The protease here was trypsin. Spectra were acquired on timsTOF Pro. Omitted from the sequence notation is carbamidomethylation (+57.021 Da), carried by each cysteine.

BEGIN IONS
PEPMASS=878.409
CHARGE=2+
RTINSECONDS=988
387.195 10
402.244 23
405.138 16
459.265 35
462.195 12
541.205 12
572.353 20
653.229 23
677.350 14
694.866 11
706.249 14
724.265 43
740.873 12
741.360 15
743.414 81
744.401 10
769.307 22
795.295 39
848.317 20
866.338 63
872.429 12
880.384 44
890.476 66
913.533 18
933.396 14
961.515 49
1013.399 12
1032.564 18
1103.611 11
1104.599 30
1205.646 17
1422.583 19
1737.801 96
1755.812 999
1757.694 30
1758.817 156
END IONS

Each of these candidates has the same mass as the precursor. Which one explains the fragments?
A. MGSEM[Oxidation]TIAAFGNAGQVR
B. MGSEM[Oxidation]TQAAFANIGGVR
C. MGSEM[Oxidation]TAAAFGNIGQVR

C: MGSEM[Oxidation]TAAAFGNIGQVR. Matching the b and y ions to the spectrum gives 6 for A, 4 for B and 15 for C.

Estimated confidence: fairly confident
Fragment assignments: parent 1755.812, y7 743.414, y8 890.476, b9 866.338, y9 961.515, b7 724.265, b8 795.295, y4 459.265, b6 653.229, y3 402.244, b9-H2O 848.317, y5 572.353, y10 1032.564, b4 405.138, b7-H2O 706.249, y14++ 740.873, b10 1013.399, y11 1103.611